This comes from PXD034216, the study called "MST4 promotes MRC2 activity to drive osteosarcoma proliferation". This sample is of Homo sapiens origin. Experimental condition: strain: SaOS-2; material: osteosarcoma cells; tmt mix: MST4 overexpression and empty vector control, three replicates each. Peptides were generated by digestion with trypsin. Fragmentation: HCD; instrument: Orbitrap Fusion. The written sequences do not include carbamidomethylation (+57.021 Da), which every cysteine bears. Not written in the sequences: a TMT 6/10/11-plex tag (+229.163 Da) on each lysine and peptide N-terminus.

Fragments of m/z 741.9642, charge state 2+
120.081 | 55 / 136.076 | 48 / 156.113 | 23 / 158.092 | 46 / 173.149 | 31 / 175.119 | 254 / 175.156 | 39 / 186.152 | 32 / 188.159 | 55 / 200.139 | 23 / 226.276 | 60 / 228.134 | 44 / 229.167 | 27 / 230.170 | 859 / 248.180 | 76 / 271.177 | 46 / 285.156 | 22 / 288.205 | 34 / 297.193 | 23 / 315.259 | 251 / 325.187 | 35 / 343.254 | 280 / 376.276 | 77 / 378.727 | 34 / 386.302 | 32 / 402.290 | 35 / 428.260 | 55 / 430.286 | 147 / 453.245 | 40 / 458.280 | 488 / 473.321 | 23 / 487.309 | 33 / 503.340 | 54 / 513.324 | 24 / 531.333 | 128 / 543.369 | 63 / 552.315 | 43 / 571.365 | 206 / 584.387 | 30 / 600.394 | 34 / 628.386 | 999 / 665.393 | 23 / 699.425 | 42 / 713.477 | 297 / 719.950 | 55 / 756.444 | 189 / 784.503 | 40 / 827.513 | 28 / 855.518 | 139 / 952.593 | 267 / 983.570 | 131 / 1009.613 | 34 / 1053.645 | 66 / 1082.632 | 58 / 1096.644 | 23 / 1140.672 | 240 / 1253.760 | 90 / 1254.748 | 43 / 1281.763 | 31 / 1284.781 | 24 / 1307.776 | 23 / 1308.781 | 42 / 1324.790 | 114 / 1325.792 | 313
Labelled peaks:
628.386 → b4
230.170 → cleaved tag
343.254 → b1
952.593 → y9
175.119 → y1
315.259 → a1
1140.672 → y11
756.444 → b6
430.286 → b2
855.518 → b7
983.570 → b8
531.333 → b3
1053.645 → y10
1082.632 → b9
503.340 → a3
271.177 → y2-NH3
158.092 → y1-NH3
228.134 → internal-VQ
552.315 → internal-PAGVQV
699.425 → b5
784.503 → y7
453.245 → internal-PAGVQ
325.187 → internal-PAGV
402.290 → a2
600.394 → a4
288.205 → y2
827.513 → a7
513.324 → b3-H2O
200.139 → internal-VQ-CO
285.156 → internal-GVQ
Best candidate: LSTPAGVQVILR
Probability: 0.99
Modifications: only the fixed ones
Precursor error: +0.4 ppm
Matched intensity: 64%
Cleavages seen: 11 of 11
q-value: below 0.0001